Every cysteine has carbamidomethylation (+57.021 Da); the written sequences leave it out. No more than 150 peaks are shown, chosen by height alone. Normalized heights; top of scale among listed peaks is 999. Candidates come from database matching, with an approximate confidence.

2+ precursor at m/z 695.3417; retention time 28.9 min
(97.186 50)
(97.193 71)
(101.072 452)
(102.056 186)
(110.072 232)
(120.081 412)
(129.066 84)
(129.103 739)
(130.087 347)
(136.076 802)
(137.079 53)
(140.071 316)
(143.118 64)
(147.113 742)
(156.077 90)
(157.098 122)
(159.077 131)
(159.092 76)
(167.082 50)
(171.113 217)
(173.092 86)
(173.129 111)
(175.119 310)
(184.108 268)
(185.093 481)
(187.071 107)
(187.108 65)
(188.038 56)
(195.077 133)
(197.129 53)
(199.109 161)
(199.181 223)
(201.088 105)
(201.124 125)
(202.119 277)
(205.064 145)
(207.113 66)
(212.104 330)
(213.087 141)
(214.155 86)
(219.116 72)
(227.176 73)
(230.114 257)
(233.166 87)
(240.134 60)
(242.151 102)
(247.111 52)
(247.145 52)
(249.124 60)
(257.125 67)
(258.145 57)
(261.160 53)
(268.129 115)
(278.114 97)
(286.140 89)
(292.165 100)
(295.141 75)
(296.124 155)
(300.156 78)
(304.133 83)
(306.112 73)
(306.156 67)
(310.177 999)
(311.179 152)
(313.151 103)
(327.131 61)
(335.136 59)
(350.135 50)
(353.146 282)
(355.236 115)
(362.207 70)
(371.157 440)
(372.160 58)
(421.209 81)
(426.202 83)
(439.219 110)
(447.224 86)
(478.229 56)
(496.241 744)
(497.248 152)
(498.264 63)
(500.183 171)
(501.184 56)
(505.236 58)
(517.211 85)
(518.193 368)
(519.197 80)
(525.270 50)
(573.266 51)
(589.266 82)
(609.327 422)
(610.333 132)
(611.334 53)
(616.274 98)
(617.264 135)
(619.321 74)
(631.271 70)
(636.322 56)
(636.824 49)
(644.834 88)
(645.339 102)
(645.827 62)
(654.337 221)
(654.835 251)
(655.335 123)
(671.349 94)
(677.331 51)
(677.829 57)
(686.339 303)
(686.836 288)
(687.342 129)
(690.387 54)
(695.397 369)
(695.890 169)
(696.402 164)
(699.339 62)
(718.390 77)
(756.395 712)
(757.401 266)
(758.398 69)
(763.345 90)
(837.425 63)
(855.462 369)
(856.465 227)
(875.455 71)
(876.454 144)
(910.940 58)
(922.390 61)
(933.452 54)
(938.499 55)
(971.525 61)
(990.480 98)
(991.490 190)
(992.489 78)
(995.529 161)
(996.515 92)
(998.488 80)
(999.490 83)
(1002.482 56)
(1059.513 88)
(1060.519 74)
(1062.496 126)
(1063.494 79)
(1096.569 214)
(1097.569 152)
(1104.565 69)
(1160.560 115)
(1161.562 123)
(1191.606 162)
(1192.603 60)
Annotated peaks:
147.113  y1
310.177  y2
439.219  y3
496.241  y4
609.327  y5
756.395  y6
855.462  y7
1059.513  y9
1160.560  y10
230.114  b2
129.103  y1-H2O
130.087  y1-NH3
292.165  y2-H2O
421.209  y3-H2O
478.229  y4-H2O
938.499  y8-CH4SO
1096.569  y10-CH4SO
212.104  b2-H2O
213.087  b2-NH3
313.151  b3-H2O
371.157  b4-NH3
517.211  b5-H2O
518.193  b5-NH3
616.274  b6-H2O
617.264  b6-NH3
763.345  b7-H2O
933.452  b9-H2O
1062.496  b10-H2O
101.072  a1
202.119  a2
686.339  p-H2O^2+
143.118  int(IG-CO)
159.077  int(TG)
171.113  int(IG)
187.071  int(GE)
205.064  int(GM[Oxidation])
219.116  int(M[Oxidation]V-CO)
233.166  int(FI-CO)
247.111  int(M[Oxidation]V)
247.145  int(VF)
261.160  int(FI)
300.156  int(IGE)
304.133  int(GM[Oxidation]V)
306.112  int(TGM[Oxidation])
350.135  int(GEY)
447.224  int(FIGE)
102.056  immonium E
120.081  immonium F
136.076  immonium Y
137.079  immonium Y isotope
311.179  y2 isotope
372.160  b4-NH3 isotope
497.248  y4 isotope
519.197  b5-NH3 isotope
610.333  y5 isotope
611.334  y5 2nd isotope
686.836  p-H2O^2+ isotope
687.342  p-H2O^2+ 2nd isotope
757.401  y6 isotope
758.398  y6 2nd isotope
856.465  y7 isotope
1060.519  y9 isotope
1063.494  b10-H2O isotope
1097.569  y10-CH4SO isotope
1161.562  y10 isotope
Ranking:
1. QTTGM[Oxidation]VFIGEYK: 0.99
Mass error: +3.1 ppm
Bond coverage: 9 of 11
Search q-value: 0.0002

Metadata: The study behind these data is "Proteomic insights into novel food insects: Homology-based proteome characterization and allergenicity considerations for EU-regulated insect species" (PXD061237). Recorded for this sample: material: dried whole insect powder. The proteins had been digested by trypsin. Source instrument: Q Exactive HF.